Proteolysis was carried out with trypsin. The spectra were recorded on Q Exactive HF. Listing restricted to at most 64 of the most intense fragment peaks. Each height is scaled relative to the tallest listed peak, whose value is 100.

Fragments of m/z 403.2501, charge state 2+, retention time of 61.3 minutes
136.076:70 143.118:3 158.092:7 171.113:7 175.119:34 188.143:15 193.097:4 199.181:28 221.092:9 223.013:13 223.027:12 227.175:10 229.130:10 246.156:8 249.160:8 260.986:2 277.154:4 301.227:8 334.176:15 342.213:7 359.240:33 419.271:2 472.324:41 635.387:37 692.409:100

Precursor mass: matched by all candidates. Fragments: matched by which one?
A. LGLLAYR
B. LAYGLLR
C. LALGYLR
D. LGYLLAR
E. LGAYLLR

(D)
b and y ions matched in the spectrum: 4 for A, 2 for B, 2 for C, 8 for D and 4 for E.

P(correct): 99%
Peak annotations: 136.08 (imm. Y), 143.12 (a2), 158.09 (y1-NH3), 171.11 (b2), 175.12 (y1), 193.10 (GY-CO internal), 199.18 (LL-CO internal), 221.09 (GY internal), 227.18 (LL internal), 229.13 (y2-NH3), 246.16 (y2), 249.16 (YL-CO internal), 277.15 (YL internal), 334.18 (b3), 342.21 (y3-NH3), 359.24 (y3), 472.32 (y4), 635.39 (y5), 692.41 (y6)